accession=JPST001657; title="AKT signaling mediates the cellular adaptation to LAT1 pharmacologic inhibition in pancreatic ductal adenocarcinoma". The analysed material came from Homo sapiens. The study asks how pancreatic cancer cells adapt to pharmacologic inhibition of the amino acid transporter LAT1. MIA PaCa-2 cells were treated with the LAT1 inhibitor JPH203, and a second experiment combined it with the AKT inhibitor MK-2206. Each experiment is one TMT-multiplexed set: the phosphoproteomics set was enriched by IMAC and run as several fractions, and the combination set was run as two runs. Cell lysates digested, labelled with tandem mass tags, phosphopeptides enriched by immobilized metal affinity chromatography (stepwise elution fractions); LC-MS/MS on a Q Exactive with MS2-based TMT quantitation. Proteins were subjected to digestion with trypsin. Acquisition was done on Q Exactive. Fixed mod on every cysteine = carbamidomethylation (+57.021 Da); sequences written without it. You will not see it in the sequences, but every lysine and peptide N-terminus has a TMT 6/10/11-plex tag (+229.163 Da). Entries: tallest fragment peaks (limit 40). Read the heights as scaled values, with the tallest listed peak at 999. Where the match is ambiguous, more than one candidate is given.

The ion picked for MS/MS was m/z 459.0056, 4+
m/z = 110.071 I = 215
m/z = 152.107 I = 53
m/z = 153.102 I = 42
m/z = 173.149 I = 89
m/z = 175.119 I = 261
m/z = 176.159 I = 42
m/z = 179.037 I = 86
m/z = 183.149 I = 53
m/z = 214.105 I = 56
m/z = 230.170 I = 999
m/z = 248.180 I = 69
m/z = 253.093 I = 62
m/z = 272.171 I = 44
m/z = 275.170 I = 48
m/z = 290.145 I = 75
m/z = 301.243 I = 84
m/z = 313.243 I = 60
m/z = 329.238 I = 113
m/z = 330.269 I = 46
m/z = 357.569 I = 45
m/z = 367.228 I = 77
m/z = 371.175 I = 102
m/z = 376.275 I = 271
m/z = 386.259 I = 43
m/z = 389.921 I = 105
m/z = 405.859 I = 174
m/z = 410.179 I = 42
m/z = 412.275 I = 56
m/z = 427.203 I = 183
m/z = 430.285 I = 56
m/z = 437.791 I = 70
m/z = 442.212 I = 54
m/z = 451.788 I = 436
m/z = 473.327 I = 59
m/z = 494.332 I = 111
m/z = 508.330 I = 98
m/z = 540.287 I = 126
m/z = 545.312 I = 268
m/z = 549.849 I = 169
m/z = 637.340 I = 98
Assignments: 175.119 (y1+); 290.145 (y2+); 427.203 (y3+); 214.105 (y3++); 540.287 (y4+); 637.340 (y5+); 329.238 (b1+); 430.285 (b2+); 545.312 (b3+); 451.788 (b4++); 508.330 (b5++); 410.179 (y3-NH3+); 412.275 (b2-H2O+); 549.849 (b6-H3PO4++); 301.243 (a1+); 253.093 (int HD); 110.071 (immonium H); 230.170 (intact tag)
Possible identities:
1. VTDKLT[+79.9663]PIHDR: 0.99
Modified residues: phosphorylation on T6
Share of listed intensity explained: 66%
Source protein: Proteasome subunit beta type-6 (PSMB6, P28072)
Protein positions: 64-74
Organism: Homo sapiens
Measured neutral mass: 1831.993 Da
Stretches of unproven order: none